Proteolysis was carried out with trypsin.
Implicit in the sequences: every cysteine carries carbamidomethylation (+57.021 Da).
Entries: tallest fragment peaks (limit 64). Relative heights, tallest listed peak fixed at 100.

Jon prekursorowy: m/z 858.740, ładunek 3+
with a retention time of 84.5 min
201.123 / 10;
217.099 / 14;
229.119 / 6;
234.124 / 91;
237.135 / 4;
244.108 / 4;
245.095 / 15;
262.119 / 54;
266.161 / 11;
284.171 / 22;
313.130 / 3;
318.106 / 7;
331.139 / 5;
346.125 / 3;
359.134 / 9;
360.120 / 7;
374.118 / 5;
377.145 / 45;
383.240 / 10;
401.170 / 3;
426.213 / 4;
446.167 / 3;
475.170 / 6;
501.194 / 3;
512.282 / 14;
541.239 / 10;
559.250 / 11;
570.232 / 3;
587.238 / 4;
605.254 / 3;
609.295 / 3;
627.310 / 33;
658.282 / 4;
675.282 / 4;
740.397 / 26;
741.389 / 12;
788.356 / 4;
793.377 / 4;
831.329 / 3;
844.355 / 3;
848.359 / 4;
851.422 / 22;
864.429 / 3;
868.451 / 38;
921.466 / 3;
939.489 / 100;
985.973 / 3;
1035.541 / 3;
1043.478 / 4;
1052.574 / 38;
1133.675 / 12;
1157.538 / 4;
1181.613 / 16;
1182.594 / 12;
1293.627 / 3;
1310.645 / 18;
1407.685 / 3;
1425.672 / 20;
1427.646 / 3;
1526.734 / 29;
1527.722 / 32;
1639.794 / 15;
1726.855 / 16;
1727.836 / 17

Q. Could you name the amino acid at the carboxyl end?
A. Lysine, symbol K.

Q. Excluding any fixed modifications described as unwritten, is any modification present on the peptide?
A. No, there is none to report.

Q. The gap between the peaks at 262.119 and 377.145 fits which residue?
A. The two peaks differ by 115.026; this matches aspartate (D), residue mass 115.027.

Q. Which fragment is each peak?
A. y8 at 939.489 | a2 at 234.124 | b2 at 262.119 | b3 at 377.145 | y9 at 1052.574 | y7 at 868.451 | y5 at 627.310 | y13 at 1526.734 | y6 at 740.397 | y2 at 284.171 | y7-NH3 at 851.422 | y12 at 1425.672 | y11 at 1310.645 | y10 at 1181.613 | y15 at 1726.855 | b2-NH3 at 245.095 | y4 at 512.282 | y2-H2O at 266.161 | int. SL at 201.123 | y3 at 383.240 | b3-H2O at 359.134 | b3-NH3 at 360.120 | int. TDEE at 475.170 | int. DL at 229.119 | int. GWS at 331.139 | int. DEE at 374.118 | int. VH at 237.135 | y7-NH3^2 at 426.213 | b2-H2O at 244.108 | b7 at 848.359 | b5-H2O at 587.238 | int. GWS-H2O at 313.130 | y8-H2O at 921.466 | y12-H2O at 1407.685 | y5-H2O at 609.295 | y11-NH3 at 1293.627 | int. TDE at 346.125 | int. DGWS at 446.167 | b5 at 605.254 | b7-NH3 at 831.329 | y9-NH3 at 1035.541

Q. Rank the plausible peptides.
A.
1) NFDLDGWSLTDEEIAQIDEVHK | secure

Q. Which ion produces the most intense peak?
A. m/z 939.489 is y8: the last 8 residues (AQIDEVHK), charge 1+.

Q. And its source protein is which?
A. NADP-dependent oxidoreductase domain-containing protein (SMACR_01090, A0A8S8ZGU4), residues 281 to 302.